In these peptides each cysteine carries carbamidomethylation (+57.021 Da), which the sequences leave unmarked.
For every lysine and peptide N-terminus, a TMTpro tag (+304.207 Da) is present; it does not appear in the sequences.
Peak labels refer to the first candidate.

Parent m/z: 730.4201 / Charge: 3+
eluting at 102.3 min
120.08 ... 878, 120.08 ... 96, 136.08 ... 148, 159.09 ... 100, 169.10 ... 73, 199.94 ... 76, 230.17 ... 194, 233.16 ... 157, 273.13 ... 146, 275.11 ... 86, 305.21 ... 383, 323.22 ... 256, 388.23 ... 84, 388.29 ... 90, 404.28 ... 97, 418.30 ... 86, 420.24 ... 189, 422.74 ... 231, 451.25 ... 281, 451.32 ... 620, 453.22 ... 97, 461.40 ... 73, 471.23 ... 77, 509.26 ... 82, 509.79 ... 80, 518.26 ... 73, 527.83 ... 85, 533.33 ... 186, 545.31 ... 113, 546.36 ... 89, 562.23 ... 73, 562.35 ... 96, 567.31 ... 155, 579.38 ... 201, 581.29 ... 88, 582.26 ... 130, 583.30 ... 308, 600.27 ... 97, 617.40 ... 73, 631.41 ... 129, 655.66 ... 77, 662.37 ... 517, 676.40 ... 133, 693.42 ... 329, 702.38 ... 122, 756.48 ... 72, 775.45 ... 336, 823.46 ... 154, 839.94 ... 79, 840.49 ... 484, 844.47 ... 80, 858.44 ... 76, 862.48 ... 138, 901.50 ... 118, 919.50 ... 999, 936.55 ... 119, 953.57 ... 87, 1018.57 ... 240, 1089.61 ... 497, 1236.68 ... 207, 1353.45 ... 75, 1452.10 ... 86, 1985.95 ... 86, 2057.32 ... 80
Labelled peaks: 451.32 = y_1 +K, 579.38 = y_2 +Q, 693.42 = y_3 +N, 840.49 = y_4 +F, 953.57 = y_5 +I, 404.28 = b_1 +V, 533.33 = b_2 +E, 662.37 = b_3 +E, 775.45 = b_4 +I, 862.48 = b_5 +S, 919.50 = b_6 +G, 1018.57 = b_7 +V, 1089.61 = b_8 +A, 1236.68 = b_9 +F, 562.35 = y_2-NH3, 676.40 = y_3-NH3, 823.46 = y_4-NH3, 936.55 = y_5-NH3, 844.47 = b_5-H2O, 901.50 = b_6-H2O, 120.08 = immonium F, 305.21 = cleaved tag
Candidate: VEEISGVAFIFNQK
Probability correct: 99%
Modified residues: only the fixed ones
Molecular formula: C89[13C]14H163N19[15N]4O28
Monoisotopic mass: 2188.2389 Da
Error: -0.2 ppm
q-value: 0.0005
Precursor neutral mass: 2188.238 Da
Stretches of unproven order: none

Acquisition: The sample was obtained from Homo sapiens. The protease used was trypsin. MS instrument: Orbitrap Exploris 480 | fragmentation: HCD.